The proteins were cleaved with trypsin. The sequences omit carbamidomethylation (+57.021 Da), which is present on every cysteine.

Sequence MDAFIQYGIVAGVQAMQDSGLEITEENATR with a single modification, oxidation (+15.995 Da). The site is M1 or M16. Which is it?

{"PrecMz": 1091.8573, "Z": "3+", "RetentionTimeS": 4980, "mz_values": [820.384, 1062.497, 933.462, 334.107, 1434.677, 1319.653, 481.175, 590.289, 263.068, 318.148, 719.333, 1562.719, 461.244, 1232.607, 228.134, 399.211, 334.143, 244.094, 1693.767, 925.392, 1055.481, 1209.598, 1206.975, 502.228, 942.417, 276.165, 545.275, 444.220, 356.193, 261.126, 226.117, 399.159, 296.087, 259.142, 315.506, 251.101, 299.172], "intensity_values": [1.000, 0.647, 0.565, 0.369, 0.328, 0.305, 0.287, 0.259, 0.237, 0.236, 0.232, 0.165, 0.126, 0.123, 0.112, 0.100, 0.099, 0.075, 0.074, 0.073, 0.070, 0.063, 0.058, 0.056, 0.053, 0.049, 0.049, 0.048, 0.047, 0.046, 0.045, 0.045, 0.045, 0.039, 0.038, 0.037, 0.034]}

site: M1 | peptide: M[Oxidation]DAFIQYGIVAGVQAMQDSGLEITEENATR. Looking at b2 at 263.068, b3 at 334.107 and b4 at 481.175, the match is with M1, not with M16.

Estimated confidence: 99%
Peaks accounted for: 228.134 -> int. VQ; 244.094 -> int. QD; 259.142 -> y2-NH3; 263.068 -> b2; 276.165 -> y2; 299.172 -> int. VQA; 334.107 -> b3; 356.193 -> int. AGVQ; 444.220 -> y4-NH3; 461.244 -> y4; 481.175 -> b4; 590.289 -> y5; 719.333 -> y6; 820.384 -> y7; 925.392 -> b8-NH3; 933.462 -> y8; 942.417 -> b8; 1055.481 -> b9; 1062.497 -> y9; 1232.607 -> y11; 1319.653 -> y12; 1434.677 -> y13; 1562.719 -> y14; 1693.767 -> y15